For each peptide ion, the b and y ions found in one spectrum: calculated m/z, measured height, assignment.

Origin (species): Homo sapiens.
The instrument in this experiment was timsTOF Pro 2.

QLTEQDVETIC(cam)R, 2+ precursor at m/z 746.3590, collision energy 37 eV
448.2337 47 y3
472.2402 49 b4
549.2814 100 y4
678.3239 34 y5
715.3257 42 b6
777.3923 39 y6
892.4193 27 y7
1020.4778 44 y8
1149.5205 33 y9
1250.5681 29 y10
1363.6522 38 y11

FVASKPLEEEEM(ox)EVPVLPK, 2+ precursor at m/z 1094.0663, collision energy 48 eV
244.1656 67 y2
318.1812 88 b3
357.2496 56 y3
533.3082 94 b5
553.3708 100 y5
743.4450 69 b7
1130.5729 52 b10
1186.6024 47 y10
1634.7618 45 b14

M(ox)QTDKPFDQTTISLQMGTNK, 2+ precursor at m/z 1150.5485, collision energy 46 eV
377.1489 100 b3
419.2249 44 y4
492.1759 58 b4
620.2708 59 b5
878.4400 57 y8

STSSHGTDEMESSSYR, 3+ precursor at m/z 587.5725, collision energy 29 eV
338.1823 36 y2
425.2143 30 y3
430.1844 25 y7^2
451.6779 31 b9^2
494.7057 41 y8^2
512.2463 26 y4
599.2784 100 y5
658.2791 33 b7
728.3210 29 y6
773.3060 27 b8
786.8152 44 y14^2
859.3615 10 y7
902.3486 48 b9
988.4041 22 y8
1033.3892 24 b10

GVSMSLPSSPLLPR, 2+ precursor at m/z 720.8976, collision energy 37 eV
272.1717 45 y2
385.2558 35 y3
462.2017 17 b5
575.2858 34 b6
595.3926 38 y5
672.3385 22 b7
682.4246 32 y6
759.3705 29 b8
769.4567 33 y7
846.4026 21 b9
866.5094 100 y8
979.5935 67 y9
1056.5394 24 b11
1066.6255 10 y10
1197.6660 12 y11

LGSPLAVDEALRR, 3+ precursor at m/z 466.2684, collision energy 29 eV
322.6956 40 y5^2
380.2090 20 y6^2
429.7432 39 y7^2
444.3041 28 y3
465.2618 38 y8^2
515.3412 24 y4
521.8038 28 y9^2
570.3302 55 y10^2
613.8462 31 y11^2
642.3569 100 y12^2
644.3839 27 y5
929.5163 24 y8
1042.6003 8 y9

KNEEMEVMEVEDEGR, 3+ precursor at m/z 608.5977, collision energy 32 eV
361.1830 99 y3
417.1854 60 y7^2
476.2100 58 y4
482.7057 86 y8^2
501.2303 58 b4
560.7361 71 b9^2
605.2526 69 y5
610.2703 100 b10^2
632.2708 57 b5
704.3210 20 y6
761.3134 39 b6
825.3371 54 b14^2
833.3635 56 y7
860.3818 50 b7
964.4041 44 y8
991.4223 49 b8
1120.4650 52 b9